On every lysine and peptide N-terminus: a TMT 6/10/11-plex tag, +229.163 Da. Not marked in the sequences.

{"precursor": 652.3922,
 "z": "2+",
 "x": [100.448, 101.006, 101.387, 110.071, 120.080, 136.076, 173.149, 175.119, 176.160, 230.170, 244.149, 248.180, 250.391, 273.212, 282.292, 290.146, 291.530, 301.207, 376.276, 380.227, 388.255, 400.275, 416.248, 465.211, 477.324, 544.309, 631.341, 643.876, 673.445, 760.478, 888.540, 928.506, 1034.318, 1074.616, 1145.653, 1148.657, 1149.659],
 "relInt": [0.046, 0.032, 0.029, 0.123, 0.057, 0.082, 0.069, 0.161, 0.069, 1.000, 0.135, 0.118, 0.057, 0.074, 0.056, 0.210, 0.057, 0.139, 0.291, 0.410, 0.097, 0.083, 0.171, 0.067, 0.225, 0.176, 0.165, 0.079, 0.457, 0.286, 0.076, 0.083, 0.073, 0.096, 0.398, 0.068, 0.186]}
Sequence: WQSPVTK, near certain
Modifications: only the fixed ones
Chemical formula: C55[13C]8H100N12[15N]2O15
Precursor error: -0.2 ppm
Bonds covered: 5 of 6
Taxon: Canis lupus
Measured neutral mass: 1302.770 Da
Stretches of unproven order: P4-V5
Interpreted peaks: 230.170 -> whole tag | 376.276 -> y1 | 388.255 -> a1 | 416.248 -> b1 | 477.324 -> y2 | 544.309 -> b2 | 631.341 -> b3 | 643.876 -> precursor-NH3²⁺ | 673.445 -> y4 | 760.478 -> y5 | 888.540 -> y6 | 928.506 -> b6

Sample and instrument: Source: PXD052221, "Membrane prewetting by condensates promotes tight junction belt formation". Sample organism: Canis lupus familiaris. Conditions of this sample: strain: MDCK-II. Cleavage enzyme: trypsin. Source instrument: Orbitrap Fusion Lumos.